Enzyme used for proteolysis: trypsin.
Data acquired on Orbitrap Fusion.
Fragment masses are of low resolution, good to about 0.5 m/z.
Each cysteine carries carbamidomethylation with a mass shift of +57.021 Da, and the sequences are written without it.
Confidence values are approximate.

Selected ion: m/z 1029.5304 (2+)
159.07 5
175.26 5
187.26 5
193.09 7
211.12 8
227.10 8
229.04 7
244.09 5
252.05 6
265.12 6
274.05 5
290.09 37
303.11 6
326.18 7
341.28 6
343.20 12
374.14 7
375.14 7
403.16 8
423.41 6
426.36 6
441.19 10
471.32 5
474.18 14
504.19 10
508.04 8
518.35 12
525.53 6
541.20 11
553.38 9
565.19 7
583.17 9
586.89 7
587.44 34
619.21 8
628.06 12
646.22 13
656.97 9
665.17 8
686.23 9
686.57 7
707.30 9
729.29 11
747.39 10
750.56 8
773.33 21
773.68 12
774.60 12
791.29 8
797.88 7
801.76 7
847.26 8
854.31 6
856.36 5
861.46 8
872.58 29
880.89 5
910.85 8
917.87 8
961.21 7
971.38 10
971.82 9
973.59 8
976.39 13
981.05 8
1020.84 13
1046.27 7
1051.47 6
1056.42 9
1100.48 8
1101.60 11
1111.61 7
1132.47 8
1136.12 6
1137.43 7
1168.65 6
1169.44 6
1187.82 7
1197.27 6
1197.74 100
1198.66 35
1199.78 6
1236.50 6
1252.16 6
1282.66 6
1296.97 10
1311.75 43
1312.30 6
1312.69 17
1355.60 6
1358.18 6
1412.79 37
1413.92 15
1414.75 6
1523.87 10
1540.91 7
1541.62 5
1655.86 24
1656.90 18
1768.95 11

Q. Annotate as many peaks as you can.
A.
474.18: y4
587.44: y5 +L
686.57: y6 +V
773.33: y7 +S
872.58: y8 +V
1197.74: y11 +PEV
1311.75: y12 +N
1412.79: y13 +T
1540.91: y14 +Q
1655.86: y15 +D
1768.95: y16 +L
290.09: b3 +AAM[+15.9949]
403.16: b4 +L
518.35: b5 +D
646.22: b6 +Q
747.39: b7 +T
861.46: b8 +N
343.20: y3-NH3
1523.87: y14-NH3
729.29: b7-H2O
1168.65: b11-H2O
1355.60: b13-NH3
1020.84: parent-H2O++
1198.66: y11 M+1
1413.92: y13 M+1
1656.90: y15 M+1

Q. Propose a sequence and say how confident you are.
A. AAM[+15.9949]LDQTNPEVVSVLNNVK (confidence 99%)

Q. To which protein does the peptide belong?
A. Inactive TPR repeat-containing thioredoxin TTL3 (TTL3, Q9SIN1), residues 438 to 456; number of other genes with the same peptide: 2.

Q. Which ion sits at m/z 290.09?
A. For m/z 290.09, the assignment is b3: the first 3 residues (AAM), charge 1+.

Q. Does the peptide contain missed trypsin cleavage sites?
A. No.

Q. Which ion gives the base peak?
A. The peak at m/z 1197.74 is assigned to y11, which represents the last 11 residues (PEVVSVLNNVK), charge 1+.